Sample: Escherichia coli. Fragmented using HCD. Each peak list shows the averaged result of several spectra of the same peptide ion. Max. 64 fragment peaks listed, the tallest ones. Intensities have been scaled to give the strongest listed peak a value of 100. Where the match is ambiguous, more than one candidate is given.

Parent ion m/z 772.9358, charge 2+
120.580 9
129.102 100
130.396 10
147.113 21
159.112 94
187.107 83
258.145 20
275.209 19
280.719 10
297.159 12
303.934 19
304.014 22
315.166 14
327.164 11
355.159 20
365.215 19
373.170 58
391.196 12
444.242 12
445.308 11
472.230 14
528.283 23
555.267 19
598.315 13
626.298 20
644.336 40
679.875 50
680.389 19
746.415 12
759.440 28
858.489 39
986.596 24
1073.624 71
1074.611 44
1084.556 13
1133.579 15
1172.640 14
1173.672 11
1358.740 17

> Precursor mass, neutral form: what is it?
1543.857 Da, the result of (m/z minus 1.00728) times 2.

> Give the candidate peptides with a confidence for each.
SVADVSKVDQAGLKK (prob. 0.99)

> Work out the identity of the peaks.
129.102 y1-H2O+
147.113 y1+
159.112 a2+
187.107 b2+
258.145 b3+
275.209 y2+
355.159 b4-H2O+
373.170 b4+
444.242 a5+
445.308 y4+
472.230 b5+
679.875 y13++
759.440 y7+
858.489 y8+
986.596 y9+
1073.624 y10+
1074.611 y10+ 13C
1358.740 y13+

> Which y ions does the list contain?
y1, y2, y4, y7, y8, y9, y10 and y13.